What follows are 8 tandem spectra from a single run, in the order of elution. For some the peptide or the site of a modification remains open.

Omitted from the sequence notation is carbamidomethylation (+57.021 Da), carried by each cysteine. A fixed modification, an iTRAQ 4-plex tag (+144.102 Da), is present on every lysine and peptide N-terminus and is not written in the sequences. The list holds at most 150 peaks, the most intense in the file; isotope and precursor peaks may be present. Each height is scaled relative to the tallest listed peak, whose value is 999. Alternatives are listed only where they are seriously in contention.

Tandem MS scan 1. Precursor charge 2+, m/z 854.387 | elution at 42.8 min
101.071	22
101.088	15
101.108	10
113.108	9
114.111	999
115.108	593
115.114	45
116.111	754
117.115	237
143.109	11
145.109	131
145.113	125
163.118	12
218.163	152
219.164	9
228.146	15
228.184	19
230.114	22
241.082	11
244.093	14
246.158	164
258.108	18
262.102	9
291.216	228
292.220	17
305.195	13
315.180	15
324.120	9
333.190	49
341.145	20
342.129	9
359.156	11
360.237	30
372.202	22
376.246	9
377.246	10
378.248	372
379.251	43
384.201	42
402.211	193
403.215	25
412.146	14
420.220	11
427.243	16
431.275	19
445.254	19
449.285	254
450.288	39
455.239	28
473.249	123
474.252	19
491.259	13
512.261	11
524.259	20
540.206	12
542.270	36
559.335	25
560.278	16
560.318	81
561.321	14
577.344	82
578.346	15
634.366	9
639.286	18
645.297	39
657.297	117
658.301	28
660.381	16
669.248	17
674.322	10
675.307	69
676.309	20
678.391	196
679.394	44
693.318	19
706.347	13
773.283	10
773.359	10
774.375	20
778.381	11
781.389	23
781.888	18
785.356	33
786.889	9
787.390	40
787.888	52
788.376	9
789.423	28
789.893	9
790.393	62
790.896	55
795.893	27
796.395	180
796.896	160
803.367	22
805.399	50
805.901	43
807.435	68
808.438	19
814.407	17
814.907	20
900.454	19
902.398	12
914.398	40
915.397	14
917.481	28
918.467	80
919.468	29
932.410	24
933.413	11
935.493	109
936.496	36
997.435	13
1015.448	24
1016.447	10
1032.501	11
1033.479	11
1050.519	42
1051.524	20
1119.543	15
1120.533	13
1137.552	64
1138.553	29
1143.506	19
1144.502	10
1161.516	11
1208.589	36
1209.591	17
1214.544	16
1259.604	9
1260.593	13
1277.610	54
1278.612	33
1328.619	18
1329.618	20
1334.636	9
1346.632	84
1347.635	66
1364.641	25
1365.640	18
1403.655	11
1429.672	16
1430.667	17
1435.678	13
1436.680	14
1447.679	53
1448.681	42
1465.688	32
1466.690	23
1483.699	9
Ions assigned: 291.22 = y1 +K; 378.25 = y2 +S; 449.29 = y3 +A; 577.34 = y4 +Q; 678.39 = y5 +T; 807.44 = y6 +E; 935.49 = y7 +Q; 1050.52 = y8 +D; 1137.55 = y9 +S; 1208.59 = y10 +A; 246.16 = b1 +T; 333.19 = b2 +S; 773.28 = b6; 360.24 = y2-H2O; 431.28 = y3-H2O; 559.34 = y4-H2O; 560.32 = y4-NH3; 660.38 = y5-H2O; 789.42 = y6-H2O; 917.48 = y7-H2O; 918.47 = y7-NH3; 1032.50 = y8-H2O; 1119.54 = y9-H2O; 1277.61 = y11-H3PO4; 1364.64 = y12-H3PO4; 315.18 = b2-H2O; 402.21 = b3-H3PO4; 473.25 = b4-H3PO4; 560.28 = b5-H3PO4; 675.31 = b6-H3PO4; 803.37 = b7-H3PO4; 932.41 = b8-H3PO4; 1161.52 = b10-H3PO4; 218.16 = a1; 305.20 = a2; 805.40 = prec-H3PO4^2; 230.11 = internal-TQ; 244.09 = internal-DQ; 258.11 = internal-QE; 341.15 = internal-QET-H2O; 359.16 = internal-QET; 101.07 = immonium Q; 145.11 = whole tag; 114.11 = tag reporter; 115.11 = tag reporter; 115.11 = tag reporter; 116.11 = tag reporter; 117.12 = tag reporter; 219.16 = a1 13C; 292.22 = y1 13C; 379.25 = y2 13C; 403.22 = b3-H3PO4 13C; 450.29 = y3 13C; 474.25 = b4-H3PO4 13C; 561.32 = y4-NH3 13C; 578.35 = y4 13C; 676.31 = b6-H3PO4 13C; 679.39 = y5 13C; 805.90 = prec-H3PO4^2 13C; 808.44 = y6 13C; 919.47 = y7-NH3 13C; 933.41 = b8-H3PO4 13C; 936.50 = y7 13C; 1051.52 = y8 13C; 1138.55 = y9 13C; 1209.59 = y10 13C; 1278.61 = y11-H3PO4 13C; 1365.64 = y12-H3PO4 13C
Potential peptides:
1) TSS[Phospho]ASDQETQASK (confidence 0.65)
2) TSSAS[Phospho]DQETQASK (confidence 0.30)
The site of the modification is ambiguous.

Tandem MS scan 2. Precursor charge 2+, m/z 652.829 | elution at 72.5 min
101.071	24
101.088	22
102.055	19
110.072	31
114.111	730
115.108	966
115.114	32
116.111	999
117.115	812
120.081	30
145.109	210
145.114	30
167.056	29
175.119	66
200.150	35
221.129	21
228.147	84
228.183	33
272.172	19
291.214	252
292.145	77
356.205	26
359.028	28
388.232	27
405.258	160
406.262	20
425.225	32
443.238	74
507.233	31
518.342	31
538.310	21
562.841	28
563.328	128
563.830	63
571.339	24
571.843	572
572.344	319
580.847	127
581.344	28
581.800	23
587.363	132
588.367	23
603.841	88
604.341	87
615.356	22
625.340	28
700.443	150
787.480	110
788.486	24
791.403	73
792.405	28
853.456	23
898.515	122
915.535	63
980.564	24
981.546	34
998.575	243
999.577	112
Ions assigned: 291.21 = y1 +K; 405.26 = y2 +N; 518.34 = y3 +L; 292.15 = b1 +M[Oxidation]; 507.23 = b3 +QS; 388.23 = y2-NH3; 587.36 = y4-H3PO4; 700.44 = y5-H3PO4; 787.48 = y6-H3PO4; 915.54 = y7-H3PO4; 356.21 = b2-CH4SO; 443.24 = b3-CH4SO; 603.84 = prec-H3PO4^2; 101.07 = immonium Q; 145.11 = whole tag; 114.11 = tag reporter; 115.11 = tag reporter; 115.11 = tag reporter; 116.11 = tag reporter; 117.12 = tag reporter; 406.26 = y2 13C; 588.37 = y4-H3PO4 13C; 604.34 = prec-H3PO4^2 13C; 788.49 = y6-H3PO4 13C
Potential peptides:
1) M[Oxidation]QSLS[Phospho]LNK (confidence 0.99)

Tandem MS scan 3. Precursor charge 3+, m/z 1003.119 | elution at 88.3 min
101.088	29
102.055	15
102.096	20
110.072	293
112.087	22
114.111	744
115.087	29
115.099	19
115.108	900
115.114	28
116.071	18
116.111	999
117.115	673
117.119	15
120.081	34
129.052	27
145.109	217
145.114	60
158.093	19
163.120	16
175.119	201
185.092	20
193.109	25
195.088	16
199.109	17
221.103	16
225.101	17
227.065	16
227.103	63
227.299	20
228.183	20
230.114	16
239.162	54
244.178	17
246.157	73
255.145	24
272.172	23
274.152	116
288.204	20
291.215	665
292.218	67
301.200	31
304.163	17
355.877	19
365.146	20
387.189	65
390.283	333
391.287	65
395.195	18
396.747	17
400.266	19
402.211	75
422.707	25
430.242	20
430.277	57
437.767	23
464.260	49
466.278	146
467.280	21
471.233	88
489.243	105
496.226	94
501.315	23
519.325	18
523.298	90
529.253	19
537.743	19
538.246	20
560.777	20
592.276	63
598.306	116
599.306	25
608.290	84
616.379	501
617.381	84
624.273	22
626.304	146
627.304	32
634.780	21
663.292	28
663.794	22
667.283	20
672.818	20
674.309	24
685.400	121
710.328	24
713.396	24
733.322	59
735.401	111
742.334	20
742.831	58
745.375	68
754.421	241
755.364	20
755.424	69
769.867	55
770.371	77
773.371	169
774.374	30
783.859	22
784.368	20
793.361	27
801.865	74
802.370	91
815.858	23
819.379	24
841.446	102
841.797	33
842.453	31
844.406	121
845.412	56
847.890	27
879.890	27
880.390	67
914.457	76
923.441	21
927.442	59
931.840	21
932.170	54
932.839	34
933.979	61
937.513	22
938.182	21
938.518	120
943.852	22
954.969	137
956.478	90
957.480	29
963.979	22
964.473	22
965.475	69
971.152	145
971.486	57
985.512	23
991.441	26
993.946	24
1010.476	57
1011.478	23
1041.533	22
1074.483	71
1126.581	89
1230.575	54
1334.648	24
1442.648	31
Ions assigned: 291.22 = y1 +K; 390.28 = y2 +V; 844.41 = y6; 422.71 = y6^2; 1074.48 = y8 +ET; 537.74 = y8^2; 755.36 = y10^2 +YK; 244.18 = b1 +V; 927.44 = y7-H2O; 102.06 = immonium E; 145.11 = whole tag; 114.11 = tag reporter; 115.11 = tag reporter; 115.11 = tag reporter; 116.11 = tag reporter; 117.12 = tag reporter; 117.12 = tag reporter; 292.22 = y1 13C; 391.29 = y2 13C; 538.25 = y8^2 13C; 845.41 = y6 13C
Potential peptides:
1) VCMDLNDT[Phospho]VPEYKETTEGS[Phospho]VK (confidence 0.40)
2) VCMDLNDT[Phospho]VPEYKETT[Phospho]EGSVK (confidence 0.25)
3) VCMDLNDT[Phospho]VPEYKET[Phospho]TEGSVK (confidence 0.10)
4) VCMDLNDTVPEY[Phospho]KETTEGS[Phospho]VK (confidence 0.05)
5) something else (confidence 0.20)
The site of the modification is ambiguous.

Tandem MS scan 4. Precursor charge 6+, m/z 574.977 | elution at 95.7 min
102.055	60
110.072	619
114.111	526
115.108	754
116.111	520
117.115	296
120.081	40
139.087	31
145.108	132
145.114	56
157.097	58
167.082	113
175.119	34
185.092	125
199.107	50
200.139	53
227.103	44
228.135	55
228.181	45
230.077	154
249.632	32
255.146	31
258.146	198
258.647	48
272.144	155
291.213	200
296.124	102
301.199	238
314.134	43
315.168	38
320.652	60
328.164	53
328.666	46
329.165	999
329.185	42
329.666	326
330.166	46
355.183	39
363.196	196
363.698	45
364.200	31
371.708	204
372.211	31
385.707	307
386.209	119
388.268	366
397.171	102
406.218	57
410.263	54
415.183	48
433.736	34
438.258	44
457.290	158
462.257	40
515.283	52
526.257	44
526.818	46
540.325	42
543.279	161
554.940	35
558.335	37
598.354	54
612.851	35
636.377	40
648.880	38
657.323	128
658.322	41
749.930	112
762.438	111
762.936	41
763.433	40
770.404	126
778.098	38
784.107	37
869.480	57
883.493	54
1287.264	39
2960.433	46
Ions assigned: 291.21 = y1 +K; 388.27 = y2 +P; 406.22 = b2 +FN; 543.28 = b3 +H; 272.14 = b3^2; 657.32 = b4 +N; 329.17 = b4^2; 770.40 = b5 +L; 385.71 = b5^2; 883.49 = b6 +L; 457.29 = y3-H3PO4; 558.34 = y4-H3PO4; 526.26 = b3-NH3; 320.65 = b4-NH3^2; 433.74 = b6-NH3^2; 515.28 = a3; 157.10 = internal-PS-CO; 167.08 = internal-PS-H2O; 185.09 = internal-PS; 199.11 = internal-TP; 200.14 = internal-NL-CO; 227.10 = internal-PE; 228.14 = internal-NL; 296.12 = internal-PSE-H2O; 314.13 = internal-PSE; 330.17 = internal-ETV; 410.26 = internal-HK; 415.18 = internal-PSET; 102.06 = immonium E; 110.07 = immonium H; 120.08 = immonium F; 145.11 = whole tag; 114.11 = tag reporter; 115.11 = tag reporter; 116.11 = tag reporter; 117.12 = tag reporter; 329.67 = b4^2 13C; 386.21 = b5^2 13C; 658.32 = b4 13C
Potential peptides:
1) FNHNLLPSETVHKPELSSKTPTS[Phospho]PK (confidence 0.85)
2) something else (confidence 0.15)

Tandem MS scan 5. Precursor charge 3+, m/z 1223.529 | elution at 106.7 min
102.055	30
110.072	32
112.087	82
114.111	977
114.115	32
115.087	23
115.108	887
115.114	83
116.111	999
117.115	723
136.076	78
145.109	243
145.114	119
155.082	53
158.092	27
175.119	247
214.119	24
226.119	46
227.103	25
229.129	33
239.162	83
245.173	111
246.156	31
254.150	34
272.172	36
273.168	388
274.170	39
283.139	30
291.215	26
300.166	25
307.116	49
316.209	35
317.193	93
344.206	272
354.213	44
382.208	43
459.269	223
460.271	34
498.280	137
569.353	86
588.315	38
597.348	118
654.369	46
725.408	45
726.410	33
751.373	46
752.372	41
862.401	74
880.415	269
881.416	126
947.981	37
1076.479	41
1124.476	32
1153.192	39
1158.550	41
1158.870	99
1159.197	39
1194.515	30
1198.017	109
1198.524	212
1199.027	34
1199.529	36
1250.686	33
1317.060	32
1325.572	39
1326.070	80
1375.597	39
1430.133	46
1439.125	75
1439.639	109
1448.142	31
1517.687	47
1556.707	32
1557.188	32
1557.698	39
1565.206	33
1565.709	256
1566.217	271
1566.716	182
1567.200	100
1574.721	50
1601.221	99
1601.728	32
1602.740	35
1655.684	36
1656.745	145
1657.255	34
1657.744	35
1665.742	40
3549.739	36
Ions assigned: 175.12 = y1 +R; 246.16 = y2 +A; 317.19 = y3 +A; 459.27 = y5 +AA; 588.32 = y6 +E; 751.37 = y7 +Y; 880.42 = y8 +E; 273.17 = b1 +Q; 344.21 = b2 +A; 498.28 = b4 +PG; 597.35 = b5 +V; 654.37 = b6 +G; 725.41 = b7 +A; 158.09 = y1-NH3; 229.13 = y2-NH3; 300.17 = y3-NH3; 862.40 = y8-H2O; 1655.68 = y16-H3PO4; 1198.02 = y22-H3PO4^2; 1158.55 = b12-H2O; 245.17 = a1; 316.21 = a2; 569.35 = a5; 155.08 = internal-PG; 214.12 = internal-GVG; 226.12 = internal-APG; 227.10 = internal-PE; 254.15 = internal-PGV; 382.21 = internal-PGVGA; 102.06 = immonium E; 112.09 = immonium R-NH3; 136.08 = immonium Y; 145.11 = whole tag; 114.11 = tag reporter; 114.12 = tag reporter; 115.11 = tag reporter; 115.11 = tag reporter; 116.11 = tag reporter; 117.12 = tag reporter; 274.17 = b1 13C; 460.27 = y5 13C; 726.41 = b7 13C; 752.37 = y7 13C; 881.42 = y8 13C; 1198.52 = y22-H3PO4^2 13C; 1199.03 = y22-H3PO4^2 13C2; 1199.53 = y22-H3PO4^2 13C3
Potential peptides:
1) QAPGVGAVGGAS[Phospho]PEREEVGAGYNS[Phospho]EDEYEAAAAR (confidence 0.90)
2) QAPGVGAVGGAS[Phospho]PEREEVGAGY[Phospho]NSEDEYEAAAAR (confidence 0.10)
The site of the modification is ambiguous.

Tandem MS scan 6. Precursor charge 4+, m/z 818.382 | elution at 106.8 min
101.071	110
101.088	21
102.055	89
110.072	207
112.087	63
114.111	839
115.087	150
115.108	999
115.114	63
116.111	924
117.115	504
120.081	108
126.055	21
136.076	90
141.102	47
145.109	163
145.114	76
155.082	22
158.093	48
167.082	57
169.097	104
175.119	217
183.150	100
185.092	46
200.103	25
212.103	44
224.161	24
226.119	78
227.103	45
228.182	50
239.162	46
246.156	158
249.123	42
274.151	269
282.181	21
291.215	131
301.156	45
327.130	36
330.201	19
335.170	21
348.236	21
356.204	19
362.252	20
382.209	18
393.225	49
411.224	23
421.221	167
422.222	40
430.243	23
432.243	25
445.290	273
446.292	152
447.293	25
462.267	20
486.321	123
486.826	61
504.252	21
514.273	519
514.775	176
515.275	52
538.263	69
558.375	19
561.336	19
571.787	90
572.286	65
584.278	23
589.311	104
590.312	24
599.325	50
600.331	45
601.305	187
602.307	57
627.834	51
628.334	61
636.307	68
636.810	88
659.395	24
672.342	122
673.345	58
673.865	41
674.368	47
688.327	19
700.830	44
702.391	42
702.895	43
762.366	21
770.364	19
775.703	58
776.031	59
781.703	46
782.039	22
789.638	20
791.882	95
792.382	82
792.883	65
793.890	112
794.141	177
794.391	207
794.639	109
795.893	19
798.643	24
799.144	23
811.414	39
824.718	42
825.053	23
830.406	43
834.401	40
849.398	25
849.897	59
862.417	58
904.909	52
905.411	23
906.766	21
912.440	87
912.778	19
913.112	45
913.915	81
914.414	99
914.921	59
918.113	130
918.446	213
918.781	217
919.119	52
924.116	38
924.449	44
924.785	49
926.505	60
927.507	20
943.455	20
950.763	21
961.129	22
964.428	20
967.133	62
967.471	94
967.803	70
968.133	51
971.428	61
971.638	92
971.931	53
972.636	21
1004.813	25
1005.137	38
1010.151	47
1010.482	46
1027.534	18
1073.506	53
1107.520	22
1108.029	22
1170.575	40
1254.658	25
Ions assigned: 175.12 = y1 +R; 504.25 = y5; 601.31 = y6 +P; 301.16 = y6^2; 672.34 = y7 +A; 1027.53 = y10 +AQR; 514.27 = y10^2; 571.79 = y11^2 +D; 636.31 = y12^2 +E; 700.83 = y13^2 +E; 274.15 = b1 +E; 421.22 = b2 +F; 589.31 = b4 +PA; 702.39 = b5 +L; 673.87 = b9^2; 795.89 = b11^2 +ED; 158.09 = y1-NH3; 584.28 = y6-NH3; 811.41 = y8-NH3; 791.88 = y15-H3PO4^2; 849.40 = y16-H3PO4^2; 913.92 = y17-H3PO4^2; 971.43 = y18-H3PO4^2; 1107.52 = y19-H3PO4^2; 830.41 = b12-H3PO4^2; 1073.51 = b16-H3PO4^2; 246.16 = a1; 393.23 = a2; 793.89 = prec-H3PO4^4; 141.10 = internal-PA-CO; 155.08 = internal-PG; 169.10 = internal-PA; 200.10 = internal-AQ; 226.12 = internal-APG; 282.18 = internal-PAL; 356.20 = internal-AQR; 411.22 = internal-PALE; 101.07 = immonium Q; 102.06 = immonium E; 112.09 = immonium R-NH3; 120.08 = immonium F; 145.11 = whole tag; 114.11 = tag reporter; 115.11 = tag reporter; 115.11 = tag reporter; 116.11 = tag reporter; 117.12 = tag reporter; 422.22 = b2 13C; 514.78 = y10^2 13C; 515.28 = y10^2 13C2; 572.29 = y11^2 13C; 590.31 = b4 13C; 602.31 = y6 13C; 636.81 = y12^2 13C; 673.35 = y7 13C; 674.37 = b9^2 13C; 792.38 = y15-H3PO4^2 13C; 792.88 = y15-H3PO4^2 13C2; 794.14 = prec-H3PO4^4 13C; 794.39 = prec-H3PO4^4 13C2; 794.64 = prec-H3PO4^4 13C3; 914.41 = y17-H3PO4^2 13C; 914.92 = y17-H3PO4^2 13C2; 971.93 = y18-H3PO4^2 13C; 1108.03 = y19-H3PO4^2 13C
Potential peptides:
1) EFPALEQKDEDS[Phospho]LEEDAQRAPGSGQR (confidence 0.99)

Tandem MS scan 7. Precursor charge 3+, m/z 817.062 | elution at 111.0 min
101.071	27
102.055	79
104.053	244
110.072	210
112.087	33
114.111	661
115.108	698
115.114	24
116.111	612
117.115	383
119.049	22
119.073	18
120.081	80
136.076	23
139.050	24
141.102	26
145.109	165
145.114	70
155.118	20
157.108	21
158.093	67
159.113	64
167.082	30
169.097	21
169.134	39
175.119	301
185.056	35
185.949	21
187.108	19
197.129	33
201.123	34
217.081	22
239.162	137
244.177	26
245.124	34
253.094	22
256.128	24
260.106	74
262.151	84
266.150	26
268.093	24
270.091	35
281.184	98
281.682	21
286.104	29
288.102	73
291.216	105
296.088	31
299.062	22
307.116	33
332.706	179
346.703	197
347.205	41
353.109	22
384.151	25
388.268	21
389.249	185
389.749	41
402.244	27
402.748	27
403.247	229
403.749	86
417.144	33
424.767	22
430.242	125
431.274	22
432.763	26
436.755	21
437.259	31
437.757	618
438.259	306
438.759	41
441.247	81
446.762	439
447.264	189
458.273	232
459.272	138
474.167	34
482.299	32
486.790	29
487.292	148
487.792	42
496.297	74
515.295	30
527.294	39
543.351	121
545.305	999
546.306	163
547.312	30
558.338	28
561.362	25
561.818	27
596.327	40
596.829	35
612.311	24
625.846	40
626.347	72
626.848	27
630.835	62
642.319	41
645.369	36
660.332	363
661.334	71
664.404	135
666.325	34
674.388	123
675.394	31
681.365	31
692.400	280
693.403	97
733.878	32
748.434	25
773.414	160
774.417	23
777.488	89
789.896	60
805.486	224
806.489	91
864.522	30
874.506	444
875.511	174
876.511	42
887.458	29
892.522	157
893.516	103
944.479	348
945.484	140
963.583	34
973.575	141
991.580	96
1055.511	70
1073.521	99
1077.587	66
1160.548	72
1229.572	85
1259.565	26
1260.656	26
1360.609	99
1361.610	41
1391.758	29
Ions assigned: 175.12 = y1 +R; 262.15 = y2 +S; 458.27 = y4 +PV; 545.31 = y5 +S; 660.33 = y6 +D; 773.41 = y7 +I; 887.46 = y8 +N; 944.48 = y9 +G; 1073.52 = y10 +E; 1160.55 = y11 +S; 561.36 = b3 +KGS; 281.18 = b3^2; 692.40 = b4 +M; 346.70 = b4^2; 805.49 = b5 +I; 403.25 = b5^2; 892.52 = b6 +S; 446.76 = b6^2; 991.58 = b7 +V; 496.30 = b7^2; 561.82 = b8^2 +M; 157.11 = y1-H2O; 158.09 = y1-NH3; 245.12 = y2-NH3; 441.25 = y4-NH3; 527.29 = y5-H2O; 642.32 = y6-H2O; 1055.51 = y10-H2O; 1229.57 = y12-H3PO4; 1360.61 = y13-H3PO4; 543.35 = b3-H2O; 674.39 = b4-H2O; 874.51 = b6-H2O; 437.76 = b6-H2O^2; 973.58 = b7-H2O; 487.29 = b7-H2O^2; 596.33 = b9-H3PO4^2; 789.90 = b13-H3PO4^2; 664.40 = a4; 777.49 = a5; 864.52 = a6; 159.11 = internal-SV-CO; 169.10 = internal-SV-H2O; 169.13 = internal-PV-CO; 187.11 = internal-SV; 197.13 = internal-PV; 201.12 = internal-IS; 217.08 = internal-SE; 102.06 = immonium E; 104.05 = immonium M; 112.09 = immonium R-NH3; 145.11 = whole tag; 114.11 = tag reporter; 115.11 = tag reporter; 115.11 = tag reporter; 116.11 = tag reporter; 117.12 = tag reporter; 347.21 = b4^2 13C; 403.75 = b5^2 13C; 438.26 = b6-H2O^2 13C; 438.76 = b6-H2O^2 13C2; 447.26 = b6^2 13C; 459.27 = y4 13C; 487.79 = b7-H2O^2 13C; 546.31 = y5 13C; 547.31 = y5 13C2; 596.83 = b9-H3PO4^2 13C; 661.33 = y6 13C; 675.39 = b4-H2O 13C; 693.40 = b4 13C; 774.42 = y7 13C; 806.49 = b5 13C; 875.51 = b6-H2O 13C; 876.51 = b6-H2O 13C2; 945.48 = y9 13C; 1361.61 = y13-H3PO4 13C
Potential peptides:
1) KGSMISVMS[Phospho]SEGNIDSPVSR (confidence 0.98)

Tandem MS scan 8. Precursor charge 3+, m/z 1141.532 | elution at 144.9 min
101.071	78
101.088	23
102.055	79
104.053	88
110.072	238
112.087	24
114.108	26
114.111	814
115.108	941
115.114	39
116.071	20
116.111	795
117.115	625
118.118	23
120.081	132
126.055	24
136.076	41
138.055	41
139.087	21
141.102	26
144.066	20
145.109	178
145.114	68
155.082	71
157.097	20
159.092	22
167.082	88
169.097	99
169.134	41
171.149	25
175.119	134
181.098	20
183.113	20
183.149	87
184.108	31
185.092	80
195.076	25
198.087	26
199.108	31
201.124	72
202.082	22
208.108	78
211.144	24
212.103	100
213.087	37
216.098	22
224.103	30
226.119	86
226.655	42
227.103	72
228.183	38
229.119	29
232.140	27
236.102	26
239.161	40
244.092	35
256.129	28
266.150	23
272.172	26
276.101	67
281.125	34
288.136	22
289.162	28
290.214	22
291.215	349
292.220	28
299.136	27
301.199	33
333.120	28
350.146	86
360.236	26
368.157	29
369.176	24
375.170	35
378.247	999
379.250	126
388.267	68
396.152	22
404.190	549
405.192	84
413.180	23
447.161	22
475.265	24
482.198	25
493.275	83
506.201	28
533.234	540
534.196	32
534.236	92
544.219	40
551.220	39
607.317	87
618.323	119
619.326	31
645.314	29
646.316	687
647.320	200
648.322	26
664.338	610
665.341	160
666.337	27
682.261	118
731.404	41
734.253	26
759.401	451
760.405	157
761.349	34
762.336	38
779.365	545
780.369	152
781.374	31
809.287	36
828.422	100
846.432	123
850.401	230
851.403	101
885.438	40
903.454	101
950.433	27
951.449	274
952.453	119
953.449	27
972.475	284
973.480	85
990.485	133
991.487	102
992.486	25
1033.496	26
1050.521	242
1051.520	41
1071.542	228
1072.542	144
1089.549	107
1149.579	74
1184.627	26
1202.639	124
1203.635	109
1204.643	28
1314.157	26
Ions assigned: 291.22 = y1 +K; 378.25 = y2 +S; 493.28 = y3 +D; 607.32 = y4 +N; 664.34 = y5 +G; 289.16 = b2 +GS; 404.19 = b3 +D; 533.23 = b4 +E; 646.32 = b5 +L; 759.40 = b6 +L; 846.43 = b7 +S; 903.45 = b8 +G; 990.49 = b9 +S; 1089.55 = b10 +V; 1202.64 = b11 +L; 360.24 = y2-H2O; 475.27 = y3-H2O; 761.35 = y6-NH3; 828.42 = b7-H2O; 885.44 = b8-H2O; 972.48 = b9-H2O; 1071.54 = b10-H2O; 1184.63 = b11-H2O; 618.32 = a5; 731.40 = a6; 183.11 = internal-LS-H2O; 184.11 = internal-PN-CO; 201.12 = internal-LS; 202.08 = internal-NS; 212.10 = internal-PN; 276.10 = internal-MSG; 281.13 = internal-PNS-H2O; 288.14 = internal-GMV; 299.14 = internal-PNS; 375.17 = internal-SGMV; 413.18 = internal-PNSN; 544.22 = internal-PNSNM; 102.06 = immonium E; 104.05 = immonium M; 145.11 = whole tag; 114.11 = tag reporter; 114.11 = tag reporter; 115.11 = tag reporter; 115.11 = tag reporter; 116.11 = tag reporter; 117.12 = tag reporter; 118.12 = tag reporter 13C; 292.22 = y1 13C; 379.25 = y2 13C; 405.19 = b3 13C; 534.24 = b4 13C; 619.33 = a5 13C; 647.32 = b5 13C; 648.32 = b5 13C2; 665.34 = y5 13C; 760.41 = b6 13C; 973.48 = b9-H2O 13C; 991.49 = b9 13C; 992.49 = b9 13C2; 1072.54 = b10-H2O 13C; 1203.64 = b11 13C; 1204.64 = b11 13C2
Potential peptides:
1) GSDELLSGSVLSS[Phospho]PNSNMSGMVVTANGNDSK (confidence 0.50)
2) GSDELLSGSVLSSPNSNMSGMVVT[Phospho]ANGNDSK (confidence 0.20)
3) GSDELLSGSVLSSPNSNMS[Phospho]GMVVTANGNDSK (confidence 0.10)
4) GSDELLSGSVLS[Phospho]SPNSNMSGMVVTANGNDSK (confidence 0.10)
The site of the modification is ambiguous.

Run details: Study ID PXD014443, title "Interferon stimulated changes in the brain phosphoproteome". The sample material stems from Mus musculus. The sample: material: primary astrocytes; extract: singly phosphorylated peptides; fraction: 2. Digest: trypsin. Acquisition instrument: Q Exactive.